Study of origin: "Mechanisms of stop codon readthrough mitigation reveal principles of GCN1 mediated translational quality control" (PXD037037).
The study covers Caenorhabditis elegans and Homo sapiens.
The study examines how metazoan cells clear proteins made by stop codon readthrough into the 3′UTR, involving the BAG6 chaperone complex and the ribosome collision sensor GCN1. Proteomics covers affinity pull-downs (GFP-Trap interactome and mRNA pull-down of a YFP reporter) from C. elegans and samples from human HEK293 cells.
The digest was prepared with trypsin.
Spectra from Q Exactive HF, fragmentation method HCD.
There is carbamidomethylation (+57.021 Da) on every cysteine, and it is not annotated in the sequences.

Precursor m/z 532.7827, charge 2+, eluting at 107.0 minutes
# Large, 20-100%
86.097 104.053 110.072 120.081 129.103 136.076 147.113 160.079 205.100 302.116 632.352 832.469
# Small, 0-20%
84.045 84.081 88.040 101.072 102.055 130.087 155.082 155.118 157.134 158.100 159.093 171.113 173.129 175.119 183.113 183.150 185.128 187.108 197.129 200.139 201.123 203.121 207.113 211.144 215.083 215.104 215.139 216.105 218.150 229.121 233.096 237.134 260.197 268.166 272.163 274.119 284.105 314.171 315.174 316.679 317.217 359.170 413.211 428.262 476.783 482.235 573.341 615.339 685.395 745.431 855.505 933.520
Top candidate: MTSLPFNVR (prob. 0.99)
Modifications: none
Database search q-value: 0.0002
Taxon: Caenorhabditis elegans
Order taken from the database: P5-V8
Annotated peaks: y(1) at 175.119, y(5) at 632.352, y(5)²⁺ at 316.679, y(6) at 745.431, y(7) at 832.469, y(8) at 933.520, b(2) at 233.096, b(2)-H2O at 215.083, b(3)-H2O at 302.116, a(2) at 205.100, int. SL-CO at 173.129, int. SL-H2O at 183.113, int. LP-CO at 183.150, int. SL at 201.123, int. LP at 211.144, int. PFN at 359.170, immonium L/I at 86.097, immonium M at 104.053, immonium F at 120.081